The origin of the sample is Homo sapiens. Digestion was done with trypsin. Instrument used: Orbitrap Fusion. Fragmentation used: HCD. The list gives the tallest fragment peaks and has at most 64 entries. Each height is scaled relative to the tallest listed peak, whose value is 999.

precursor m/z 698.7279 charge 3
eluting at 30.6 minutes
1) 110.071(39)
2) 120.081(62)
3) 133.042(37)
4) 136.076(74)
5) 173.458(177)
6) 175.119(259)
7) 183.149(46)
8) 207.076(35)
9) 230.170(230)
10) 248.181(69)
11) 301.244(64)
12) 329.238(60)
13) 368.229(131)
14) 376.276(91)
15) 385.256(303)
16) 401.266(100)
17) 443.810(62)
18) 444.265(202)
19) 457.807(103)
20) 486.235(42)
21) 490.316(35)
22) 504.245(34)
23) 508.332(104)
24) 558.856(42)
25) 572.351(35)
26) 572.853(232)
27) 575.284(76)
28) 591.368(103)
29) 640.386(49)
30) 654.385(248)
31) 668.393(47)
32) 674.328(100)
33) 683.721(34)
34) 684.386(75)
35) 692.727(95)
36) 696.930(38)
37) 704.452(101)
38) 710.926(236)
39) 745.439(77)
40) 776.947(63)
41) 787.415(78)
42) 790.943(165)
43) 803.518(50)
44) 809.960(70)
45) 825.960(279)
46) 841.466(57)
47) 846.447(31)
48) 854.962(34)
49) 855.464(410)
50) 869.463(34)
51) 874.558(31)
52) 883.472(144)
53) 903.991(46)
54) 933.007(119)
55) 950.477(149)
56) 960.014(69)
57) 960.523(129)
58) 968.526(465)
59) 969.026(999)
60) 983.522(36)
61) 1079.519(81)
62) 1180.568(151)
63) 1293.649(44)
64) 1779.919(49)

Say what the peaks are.
m/z 175.119: y1
m/z 385.256: y3
m/z 674.328: y5
m/z 787.415: y6
m/z 950.477: y7
m/z 1079.519: y8
m/z 1180.568: y9
m/z 1293.649: y10
m/z 825.960: y11^2
m/z 883.472: y12^2
m/z 329.238: b1
m/z 444.265: b2
m/z 401.266: b3^2
m/z 457.807: b4^2
m/z 508.332: b5^2
m/z 572.853: b6^2
m/z 654.385: b7^2
m/z 710.926: b8^2
m/z 790.943: b9^2
m/z 855.464: b10^2
m/z 903.991: b11^2
m/z 960.523: b12^2
m/z 368.229: y3-NH3
m/z 301.244: a1
m/z 692.727: p-H2O^3
m/z 133.042: imm C(cam)
m/z 136.076: imm Y
m/z 230.170: whole tag

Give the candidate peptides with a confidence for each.
(tmt)-VDK(tmt)ITEYLC(cam)EPLR - 99%

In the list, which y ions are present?
y1, y3, y5, y6, y7, y8, y9, y10, y11 and y12.

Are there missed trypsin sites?
The missed-cleavage count is 1, with no cut after K3.

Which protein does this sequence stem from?
AP-1 complex subunit beta-1 (AP1B1, Q10567), residues 115 to 127; it is shared, with other genes numbering 1.